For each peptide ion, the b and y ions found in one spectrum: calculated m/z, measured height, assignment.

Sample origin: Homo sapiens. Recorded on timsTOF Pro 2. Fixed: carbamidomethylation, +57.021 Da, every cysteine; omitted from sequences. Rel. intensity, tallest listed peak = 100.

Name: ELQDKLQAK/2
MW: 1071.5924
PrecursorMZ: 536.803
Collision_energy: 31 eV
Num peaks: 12
218.150 52 y_2
243.134 88 b_2
346.208 62 y_3
459.293 51 y_4
486.219 60 b_4
587.388 100 y_5
702.414 86 y_6
727.398 40 b_6
830.473 35 y_7
855.457 26 b_7
926.494 15 b_8
943.557 30 y_8

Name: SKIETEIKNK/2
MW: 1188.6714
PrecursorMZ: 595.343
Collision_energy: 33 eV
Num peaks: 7
389.251 38 y_3
502.335 36 y_4
559.309 33 b_5
631.377 32 y_5
732.425 10 y_6
861.468 100 y_7
974.552 56 y_8

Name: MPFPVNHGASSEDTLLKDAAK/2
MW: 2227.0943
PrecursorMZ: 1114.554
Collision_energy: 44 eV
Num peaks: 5
532.309 72 y_5
686.333 100 b_6
974.552 80 y_9
1254.557 19 b_12
1405.717 41 y_14

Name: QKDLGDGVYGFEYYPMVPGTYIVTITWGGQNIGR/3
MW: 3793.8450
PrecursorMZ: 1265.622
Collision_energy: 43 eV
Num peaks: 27
485.272 65 b_4
542.293 43 b_5
587.326 15 y_5
644.347 100 y_6
701.369 85 y_7
789.425 14 y_14++
887.448 78 y_8
916.986 56 y_17++
966.521 67 y_18++
981.951 36 b_17++
988.496 33 y_9
1030.477 43 b_18++
1080.567 94 y_20++
1101.580 85 y_10
1162.099 15 y_21++
1202.628 38 y_11
1243.630 82 y_22++
1247.585 15 b_22++
1297.120 29 b_23++
1301.696 49 y_12
1347.643 57 b_24++
1404.185 54 b_25++
1454.709 60 b_26++
1472.669 38 b_13
1547.749 33 b_27++
1577.844 36 y_14
1635.733 14 b_14

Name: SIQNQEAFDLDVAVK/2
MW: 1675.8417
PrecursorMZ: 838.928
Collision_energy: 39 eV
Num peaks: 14
246.181 56 y_2
317.218 35 y_3
329.182 17 b_3
443.225 33 b_4
531.314 73 y_5
571.283 59 b_5
700.326 20 b_6
759.425 98 y_7
771.363 48 b_7
906.493 17 y_8
977.530 100 y_9
1106.573 68 y_10
1348.674 17 y_12
1476.733 17 y_13

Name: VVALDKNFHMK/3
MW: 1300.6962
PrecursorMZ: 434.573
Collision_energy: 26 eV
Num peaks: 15
147.113 38 y_1
278.153 33 y_2
402.713 34 y_6++
415.212 73 y_3
460.226 60 y_7++
512.782 35 b_9++
516.768 44 y_8++
552.287 100 y_9++
562.281 75 y_4
601.821 25 y_10++
676.324 78 y_5
804.419 31 y_6
919.445 60 y_7
1032.530 30 y_8
1103.567 35 y_9

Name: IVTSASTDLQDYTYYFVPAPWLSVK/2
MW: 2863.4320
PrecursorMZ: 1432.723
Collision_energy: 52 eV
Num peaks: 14
333.213 27 y_3
472.277 45 b_5
559.309 41 b_6
660.356 42 b_7
729.429 48 y_6
775.383 22 b_8
888.467 48 b_9
897.519 100 y_8
996.588 63 y_9
1131.553 14 b_11
1143.656 29 y_10
1306.719 11 y_11
1395.664 16 b_13
1469.783 24 y_12

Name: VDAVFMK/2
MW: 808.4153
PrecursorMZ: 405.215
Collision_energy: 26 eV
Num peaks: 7
278.153 65 y_2
286.140 69 b_3
385.208 23 b_4
425.222 100 y_3
524.290 28 y_4
595.327 52 y_5
710.354 56 y_6

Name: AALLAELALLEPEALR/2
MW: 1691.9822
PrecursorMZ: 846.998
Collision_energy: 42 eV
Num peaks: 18
256.166 20 b_3
288.203 18 y_2
359.240 14 y_3
369.250 23 b_4
440.287 7 b_5
569.329 24 b_6
585.336 100 y_5
682.413 28 b_7
714.378 57 y_6
753.451 22 b_8
827.462 38 y_7
866.535 3 b_9
940.546 29 y_8
1011.583 46 y_9
1124.667 21 y_10
1253.710 15 y_11
1324.747 5 y_12
1437.831 2 y_13

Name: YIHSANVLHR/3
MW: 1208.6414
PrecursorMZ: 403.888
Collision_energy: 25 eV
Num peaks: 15
286.645 38 b_5++
312.178 22 y_2
414.214 95 b_3
425.262 100 y_3
449.743 30 b_8++
467.254 70 y_8++
501.246 37 b_4
518.272 6 b_9++
524.330 46 y_4
572.283 31 b_5
638.373 25 y_5
686.326 45 b_6
709.410 35 y_6
785.394 14 b_7
796.442 6 y_7

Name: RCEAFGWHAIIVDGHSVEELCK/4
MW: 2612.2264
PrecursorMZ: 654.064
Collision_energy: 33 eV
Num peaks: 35
307.143 18 y_2
420.228 11 y_3
432.710 20 y_7++
446.182 4 b_3
501.240 50 y_8++
517.219 16 b_4
522.727 100 b_8++
529.750 67 y_9++
549.270 14 y_4
558.246 69 b_9++
587.264 7 y_10++
614.788 26 b_10++
636.798 16 y_11++
664.287 27 b_5
671.330 48 b_11++
678.313 25 y_5
693.340 10 y_12++
720.864 8 b_12++
721.309 30 b_6
749.882 15 y_13++
777.381 18 y_6
778.377 42 b_13++
785.401 25 y_14++
806.888 20 b_14++
864.413 24 y_7
907.388 19 b_7
968.468 8 b_17++
1001.472 9 y_8
1058.494 12 y_9
1097.510 3 b_19++
1115.484 3 b_9
1154.052 4 b_20++
1173.521 3 y_10
1228.568 9 b_10
1272.589 10 y_11

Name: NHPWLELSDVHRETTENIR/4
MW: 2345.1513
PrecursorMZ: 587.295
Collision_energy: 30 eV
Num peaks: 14
402.246 66 y_3
509.767 93 y_8++
531.289 41 y_4
535.241 40 b_4
578.297 59 y_9++
627.831 84 y_10++
632.336 17 y_5
648.325 43 b_5
685.345 100 y_11++
728.861 38 y_12++
733.384 19 y_6
849.924 74 y_14++
906.466 26 y_15++
999.506 21 y_16++